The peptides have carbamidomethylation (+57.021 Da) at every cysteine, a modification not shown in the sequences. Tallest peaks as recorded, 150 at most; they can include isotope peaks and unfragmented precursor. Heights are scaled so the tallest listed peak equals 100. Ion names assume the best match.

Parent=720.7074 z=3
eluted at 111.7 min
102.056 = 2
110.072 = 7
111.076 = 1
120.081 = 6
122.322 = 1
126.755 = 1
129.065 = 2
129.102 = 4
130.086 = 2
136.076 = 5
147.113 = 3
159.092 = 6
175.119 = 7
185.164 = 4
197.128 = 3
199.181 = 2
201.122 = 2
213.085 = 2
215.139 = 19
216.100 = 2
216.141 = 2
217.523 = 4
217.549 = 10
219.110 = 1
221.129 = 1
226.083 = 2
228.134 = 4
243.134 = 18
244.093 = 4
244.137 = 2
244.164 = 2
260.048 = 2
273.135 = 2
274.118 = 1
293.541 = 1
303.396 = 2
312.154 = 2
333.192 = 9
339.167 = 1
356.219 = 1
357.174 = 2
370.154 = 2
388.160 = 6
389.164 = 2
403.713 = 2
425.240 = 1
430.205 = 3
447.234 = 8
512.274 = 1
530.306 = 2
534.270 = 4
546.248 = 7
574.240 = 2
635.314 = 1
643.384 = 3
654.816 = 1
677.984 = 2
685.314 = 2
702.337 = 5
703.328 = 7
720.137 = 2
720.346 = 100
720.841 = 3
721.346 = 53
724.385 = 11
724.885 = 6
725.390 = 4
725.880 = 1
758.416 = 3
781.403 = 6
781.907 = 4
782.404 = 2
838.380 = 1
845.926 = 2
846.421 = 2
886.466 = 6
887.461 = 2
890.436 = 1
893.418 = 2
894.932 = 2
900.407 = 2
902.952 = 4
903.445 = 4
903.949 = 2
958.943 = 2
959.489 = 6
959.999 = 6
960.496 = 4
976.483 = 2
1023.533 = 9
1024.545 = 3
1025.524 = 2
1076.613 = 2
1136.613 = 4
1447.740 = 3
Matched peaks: 175.12 y1 +R, 530.31 y4 +QQV, 643.38 y5 +I, 758.42 y6 +D, 886.47 y7 +Q, 1023.53 y8 +H, 512.27 y8^2, 1136.61 y9 +L, 1447.74 y12 +PDV, 724.39 y12^2, 781.40 y13^2 +N, 845.93 y14^2 +E, 902.95 y15^2 +N, 959.49 y16^2 +L, 243.13 b2 +LE, 356.22 b3 +L, 215.14 a2, 312.15 internal PDV, 339.17 internal ELN-H2O, 357.17 internal ELN, 425.24 internal PDVL, 102.06 immonium E, 110.07 immonium H, 111.08 immonium H iso1, 216.14 a2 iso1, 244.14 b2 iso1, 724.89 y12^2 iso1, 725.39 y12^2 iso2, 781.91 y13^2 iso1, 782.40 y13^2 iso2, 846.42 y14^2 iso1, 1024.55 y8 iso1
Leading candidate: LELNENPDVLHQDIQQVR, 99%
Modifications: none; Elemental formula: C92H150N28O32; Theoretical neutral mass: 2159.0971 Da; Cleavages seen: 12 of 17; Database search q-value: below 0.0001; Protein: Clavesin-1 (CLVS1, Q8IUQ0); Neutral mass: 2159.100 Da; Stretches of unproven order: L1-E2, P7-V9, Q15-V17

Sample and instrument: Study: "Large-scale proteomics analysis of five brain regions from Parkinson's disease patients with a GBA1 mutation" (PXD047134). Sample from Homo sapiens. Sample details: material: brain tissue; clinical group: idiopathic Parkinson's disease. The proteins had been digested by trypsin. Run on Q Exactive HF, fragmented with HCD.